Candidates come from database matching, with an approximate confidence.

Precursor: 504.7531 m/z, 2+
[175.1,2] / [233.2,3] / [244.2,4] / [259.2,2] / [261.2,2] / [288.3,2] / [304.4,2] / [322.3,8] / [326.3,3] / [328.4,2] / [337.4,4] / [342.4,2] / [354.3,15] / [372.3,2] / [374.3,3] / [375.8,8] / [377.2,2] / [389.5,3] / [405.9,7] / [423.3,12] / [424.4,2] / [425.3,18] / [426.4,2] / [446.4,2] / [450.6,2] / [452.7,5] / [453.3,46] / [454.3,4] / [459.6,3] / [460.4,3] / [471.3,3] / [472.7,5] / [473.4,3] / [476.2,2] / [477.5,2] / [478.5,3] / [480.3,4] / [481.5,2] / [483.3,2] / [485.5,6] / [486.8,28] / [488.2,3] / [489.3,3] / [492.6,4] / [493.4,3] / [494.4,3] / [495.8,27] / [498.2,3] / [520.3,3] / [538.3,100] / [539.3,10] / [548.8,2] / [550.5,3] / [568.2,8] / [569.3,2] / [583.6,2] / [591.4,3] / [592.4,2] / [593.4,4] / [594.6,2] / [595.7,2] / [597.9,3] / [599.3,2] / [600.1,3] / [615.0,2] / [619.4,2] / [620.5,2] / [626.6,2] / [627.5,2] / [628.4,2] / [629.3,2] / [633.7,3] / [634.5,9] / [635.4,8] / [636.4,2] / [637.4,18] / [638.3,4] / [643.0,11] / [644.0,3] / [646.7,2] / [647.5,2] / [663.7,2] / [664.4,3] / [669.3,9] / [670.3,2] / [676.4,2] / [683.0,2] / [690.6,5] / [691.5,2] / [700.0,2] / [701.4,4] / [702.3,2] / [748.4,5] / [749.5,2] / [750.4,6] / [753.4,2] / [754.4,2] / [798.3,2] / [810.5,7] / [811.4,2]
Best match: EELVDTFR
Reliability: 99%
Competing matches: none
PTMs: none
Chemical formula: C44H69N11O16
Precursor error: -0.7 ppm
Explained intensity: 48%
Observed mass: 1007.492 Da
Stretches of unproven order: T6-F7
Peak identities: 175.1 -> y1 | 423.3 -> y3 | 538.3 -> y4 | 637.4 -> y5 | 750.4 -> y6 | 375.8 -> y6(2+) | 259.2 -> b2 | 471.3 -> b4 | 520.3 -> y4-18 | 354.3 -> b3-18 | 453.3 -> b4-18 | 669.3 -> b6-18 | 495.8 -> prec-18(2+) | 424.4 -> y3 13C | 454.3 -> b4-18 13C | 539.3 -> y4 13C | 638.3 -> y5 13C | 670.3 -> b6-18 13C

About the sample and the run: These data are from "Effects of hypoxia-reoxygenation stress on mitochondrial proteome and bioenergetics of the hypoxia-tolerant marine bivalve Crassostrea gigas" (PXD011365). The specimen is from Magallana gigas. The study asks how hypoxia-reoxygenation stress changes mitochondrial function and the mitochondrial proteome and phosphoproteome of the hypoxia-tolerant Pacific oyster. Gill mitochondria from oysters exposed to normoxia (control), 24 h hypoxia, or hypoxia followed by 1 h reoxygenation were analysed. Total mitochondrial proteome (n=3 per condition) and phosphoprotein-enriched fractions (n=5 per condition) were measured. Sample details: material: gill mitochondria; extract: phosphoprotein-enriched mitochondrial proteins. The protease here was trypsin. The fragment scans are low resolution (about ±0.5 m/z).